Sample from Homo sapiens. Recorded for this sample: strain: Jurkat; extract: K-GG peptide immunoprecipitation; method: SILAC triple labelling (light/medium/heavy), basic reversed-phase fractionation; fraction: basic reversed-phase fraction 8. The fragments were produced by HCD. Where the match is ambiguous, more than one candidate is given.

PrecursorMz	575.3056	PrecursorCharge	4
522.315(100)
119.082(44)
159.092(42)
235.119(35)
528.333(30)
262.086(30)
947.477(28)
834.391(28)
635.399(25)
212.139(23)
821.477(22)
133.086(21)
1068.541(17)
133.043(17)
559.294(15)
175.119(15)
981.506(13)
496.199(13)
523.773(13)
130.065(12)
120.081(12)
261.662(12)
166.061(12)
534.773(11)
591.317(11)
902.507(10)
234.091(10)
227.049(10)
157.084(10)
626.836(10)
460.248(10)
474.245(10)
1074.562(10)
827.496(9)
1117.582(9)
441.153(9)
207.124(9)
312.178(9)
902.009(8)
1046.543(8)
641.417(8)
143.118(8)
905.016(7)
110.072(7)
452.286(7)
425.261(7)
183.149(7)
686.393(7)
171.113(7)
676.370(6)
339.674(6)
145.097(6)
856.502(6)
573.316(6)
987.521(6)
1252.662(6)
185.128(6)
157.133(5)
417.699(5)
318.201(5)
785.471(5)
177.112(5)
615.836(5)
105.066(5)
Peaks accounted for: [(175.12, "y1"), (312.18, "y2"), (425.26, "y3"), (522.32, "y4"), (261.66, "y4++"), (635.40, "y5"), (318.20, "y5++"), (821.48, "y6"), (981.51, "y7"), (1068.54, "y8"), (534.77, "y8++"), (591.32, "y9++"), (1252.66, "y10"), (626.84, "y10++"), (676.37, "y11++"), (902.01, "y16++"), (262.09, "b2"), (496.20, "b4"), (834.39, "b8"), (417.70, "b8++"), (947.48, "b9"), (474.25, "b9++"), (1046.54, "b10"), (523.77, "b10++"), (1117.58, "b11"), (559.29, "b11++"), (615.84, "b12++"), (234.09, "a2"), (143.12, "internal GI-CO"), (157.13, "internal LA-CO"), (171.11, "internal GI"), (185.13, "internal LA"), (207.12, "internal PH-CO"), (235.12, "internal PH"), (452.29, "internal PLAGI"), (573.32, "internal PHPLAG"), (110.07, "Imm-H"), (133.04, "Imm-C(cam)"), (159.09, "Imm-W"), (902.51, "y16++ iso1")]
Likeliest peptide: TC(+57.02)PHPLAGIVALSC(+57.02)WLPLHR
Conf.: high
Not ruled out: none close
Cleavages seen: 14 of 19
Source protein: Acyl-protein thioesterase 2 (LYPLA2, O95372)
Location: 134-153
Organism: Homo sapiens
Observed mass: 2297.193 Da